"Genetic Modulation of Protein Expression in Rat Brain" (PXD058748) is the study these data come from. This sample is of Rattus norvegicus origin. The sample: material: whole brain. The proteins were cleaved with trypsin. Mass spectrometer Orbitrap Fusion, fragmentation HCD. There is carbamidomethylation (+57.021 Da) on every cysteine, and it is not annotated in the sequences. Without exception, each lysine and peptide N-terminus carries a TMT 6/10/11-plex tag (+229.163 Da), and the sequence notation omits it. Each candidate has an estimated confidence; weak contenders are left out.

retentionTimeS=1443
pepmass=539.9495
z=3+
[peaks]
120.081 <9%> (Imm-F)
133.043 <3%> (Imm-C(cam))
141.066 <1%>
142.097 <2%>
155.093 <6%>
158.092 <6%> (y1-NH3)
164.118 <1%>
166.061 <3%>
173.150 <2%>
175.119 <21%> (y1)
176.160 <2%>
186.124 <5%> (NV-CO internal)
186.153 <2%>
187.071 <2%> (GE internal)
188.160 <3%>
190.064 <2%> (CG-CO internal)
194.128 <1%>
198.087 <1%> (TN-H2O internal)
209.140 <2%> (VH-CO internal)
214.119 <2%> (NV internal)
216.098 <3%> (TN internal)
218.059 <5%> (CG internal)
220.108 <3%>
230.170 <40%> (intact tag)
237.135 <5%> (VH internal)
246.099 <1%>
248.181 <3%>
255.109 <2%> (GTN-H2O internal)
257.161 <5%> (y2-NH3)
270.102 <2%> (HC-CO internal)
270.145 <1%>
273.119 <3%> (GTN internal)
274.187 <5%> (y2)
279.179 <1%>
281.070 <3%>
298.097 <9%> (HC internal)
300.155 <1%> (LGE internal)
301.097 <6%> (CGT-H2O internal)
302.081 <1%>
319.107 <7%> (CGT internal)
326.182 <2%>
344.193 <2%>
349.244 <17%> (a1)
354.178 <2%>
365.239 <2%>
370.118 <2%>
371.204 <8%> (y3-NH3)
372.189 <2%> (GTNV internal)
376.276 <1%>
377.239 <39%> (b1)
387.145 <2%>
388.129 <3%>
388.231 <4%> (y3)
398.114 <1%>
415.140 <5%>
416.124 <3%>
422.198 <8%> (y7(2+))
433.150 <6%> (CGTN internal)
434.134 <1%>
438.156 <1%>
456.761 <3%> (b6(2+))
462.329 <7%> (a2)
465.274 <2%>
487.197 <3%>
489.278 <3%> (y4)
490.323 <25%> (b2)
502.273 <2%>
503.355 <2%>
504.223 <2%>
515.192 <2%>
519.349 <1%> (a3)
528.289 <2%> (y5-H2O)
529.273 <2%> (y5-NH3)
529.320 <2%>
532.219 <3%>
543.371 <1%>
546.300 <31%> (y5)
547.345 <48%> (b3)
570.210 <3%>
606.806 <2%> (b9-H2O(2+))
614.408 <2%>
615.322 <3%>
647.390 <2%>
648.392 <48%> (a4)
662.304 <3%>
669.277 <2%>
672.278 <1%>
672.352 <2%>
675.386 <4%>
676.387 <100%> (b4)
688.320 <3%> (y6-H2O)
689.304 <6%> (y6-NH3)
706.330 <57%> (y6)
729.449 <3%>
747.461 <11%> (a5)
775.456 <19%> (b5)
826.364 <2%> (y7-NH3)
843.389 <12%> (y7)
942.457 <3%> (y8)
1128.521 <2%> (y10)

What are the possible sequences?
FLGEVHCGTNVR - firm